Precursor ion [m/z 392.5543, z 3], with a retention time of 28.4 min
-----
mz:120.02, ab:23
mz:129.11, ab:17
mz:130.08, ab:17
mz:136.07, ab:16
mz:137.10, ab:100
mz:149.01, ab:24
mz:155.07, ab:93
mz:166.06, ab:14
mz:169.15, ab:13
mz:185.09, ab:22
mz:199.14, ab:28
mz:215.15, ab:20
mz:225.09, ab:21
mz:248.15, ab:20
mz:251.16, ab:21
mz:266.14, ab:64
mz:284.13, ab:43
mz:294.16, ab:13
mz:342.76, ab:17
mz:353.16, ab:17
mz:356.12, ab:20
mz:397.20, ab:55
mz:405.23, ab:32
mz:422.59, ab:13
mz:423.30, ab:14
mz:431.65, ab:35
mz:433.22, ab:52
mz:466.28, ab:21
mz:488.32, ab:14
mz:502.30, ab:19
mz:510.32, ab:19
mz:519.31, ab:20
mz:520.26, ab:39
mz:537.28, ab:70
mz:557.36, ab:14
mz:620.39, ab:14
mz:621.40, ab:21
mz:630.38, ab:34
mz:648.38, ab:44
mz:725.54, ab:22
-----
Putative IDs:
1) EAIHSQLLEK[Label:13C(6)15N(2)]	secure
PTMs: a heavy SILAC label on K10; Formula: C45[13C]6H86N12[15N]2O17; Theoretical neutral mass: 1174.6437 Da; Error: -2.3 ppm; Explained intensity: 41%; Bonds covered: 7 of 9; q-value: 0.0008; Source protein: Prefoldin subunit 1 (PFDN1, O60925)
Identified fragments: y1-H2O (137.10), y1 (155.07), y3^2 (199.14), y2 (284.13), y3 (397.20), y7^2 (431.65), b4-H2O (433.22), y8^2 (488.32), b9-H2O^2 (502.30), y4 (510.32), y6 (725.54)

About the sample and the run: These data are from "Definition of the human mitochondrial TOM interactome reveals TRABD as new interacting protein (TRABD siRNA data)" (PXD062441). Biological source: Homo sapiens. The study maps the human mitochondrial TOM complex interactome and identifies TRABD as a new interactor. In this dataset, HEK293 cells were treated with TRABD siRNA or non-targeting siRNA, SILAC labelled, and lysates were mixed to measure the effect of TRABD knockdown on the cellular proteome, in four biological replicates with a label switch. Conditions of this sample: strain: HEK293 Flp-In T-REx; material: whole cell lysate; medium: SILAC DMEM high glucose with 10% dialyzed FBS; time: 72 h after siRNA transfection; silac mix: TRABD siRNA versus non-targeting siRNA. The enzyme used for digestion was trypsin. Instrument: Orbitrap Ascend; fragmentation: HCD. The fragment scans are low resolution (about ±0.5 m/z).